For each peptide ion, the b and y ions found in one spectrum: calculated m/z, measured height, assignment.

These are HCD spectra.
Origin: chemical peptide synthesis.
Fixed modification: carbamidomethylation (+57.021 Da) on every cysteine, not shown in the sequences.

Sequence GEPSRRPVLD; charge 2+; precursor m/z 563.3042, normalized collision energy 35
134.04	16 (y1)
187.07	141 (b2)
247.13	91 (y2)
342.18	57 (b6^2)
378.23	18 (y6^2)
421.75	8 (y7^2)
440.24	112 (b8^2)
443.25	54 (y4)
470.27	1000 (y8^2)
496.79	143 (b9^2)
527.26	21 (b5)
599.35	49 (y5)
683.36	37 (b6)
939.54	11 (y8)

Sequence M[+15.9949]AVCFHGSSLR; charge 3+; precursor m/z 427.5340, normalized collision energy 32
175.12	153 (y1)
219.08	39 (b2)
288.20	37 (y2)
318.15	37 (b3)
328.68	465 (y6^2)
375.24	83 (y3)
402.21	89 (y7^2)
462.27	147 (y4)
482.23	282 (y8^2)
519.29	1000 (y5)
531.76	94 (y9^2)
567.28	25 (y10^2)
625.25	8 (b5)
656.35	324 (y6)
803.42	151 (y7)
963.45	57 (y8)

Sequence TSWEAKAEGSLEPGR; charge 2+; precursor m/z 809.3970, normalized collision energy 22
329.19	958 (y3)
458.23	248 (y9^2)
458.24	248 (y4)
504.21	246 (b4)
557.80	107 (y11^2)
575.25	356 (b5)
622.32	136 (y12^2)
703.34	119 (b6)
715.36	819 (y13^2)
715.37	819 (y7)
722.34	681 (b14^2)
774.38	137 (b7)
844.42	448 (y8)
903.42	146 (b8)
915.45	1000 (y9)
1043.55	227 (y10)
1114.59	342 (y11)
1160.56	113 (b11)
1243.63	97 (y12)
1289.60	693 (b12)